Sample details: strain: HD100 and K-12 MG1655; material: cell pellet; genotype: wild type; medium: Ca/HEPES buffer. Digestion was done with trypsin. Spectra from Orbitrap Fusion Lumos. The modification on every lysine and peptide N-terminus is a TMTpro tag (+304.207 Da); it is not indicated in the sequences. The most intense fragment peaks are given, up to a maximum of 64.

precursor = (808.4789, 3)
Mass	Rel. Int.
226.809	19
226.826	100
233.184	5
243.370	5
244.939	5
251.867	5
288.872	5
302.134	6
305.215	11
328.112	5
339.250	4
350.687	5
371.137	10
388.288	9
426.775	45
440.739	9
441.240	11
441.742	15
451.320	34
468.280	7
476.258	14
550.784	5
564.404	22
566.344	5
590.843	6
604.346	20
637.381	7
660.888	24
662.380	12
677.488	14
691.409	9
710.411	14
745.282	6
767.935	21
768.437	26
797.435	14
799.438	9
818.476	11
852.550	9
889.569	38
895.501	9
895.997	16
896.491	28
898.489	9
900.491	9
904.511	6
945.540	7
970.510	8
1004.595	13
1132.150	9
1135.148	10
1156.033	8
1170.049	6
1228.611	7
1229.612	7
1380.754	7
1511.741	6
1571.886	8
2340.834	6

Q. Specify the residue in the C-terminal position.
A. It is lysine (K).

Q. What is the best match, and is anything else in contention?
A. KDPEELVDPDILK
Est. probability: 99%
Other possibilities: n/a

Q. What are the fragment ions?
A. 305.215 is tag ion; 328.112 is int DPD; 339.250 is y3^2; 426.775 is b2^2; 451.320 is y1; 564.404 is y2; 604.346 is b5^2; 660.888 is b6^2; 677.488 is y3; 767.935 is b8^2; 768.437 is b8^2 13C; 852.550 is b2; 889.569 is y5; 1004.595 is y6; 1571.886 is y11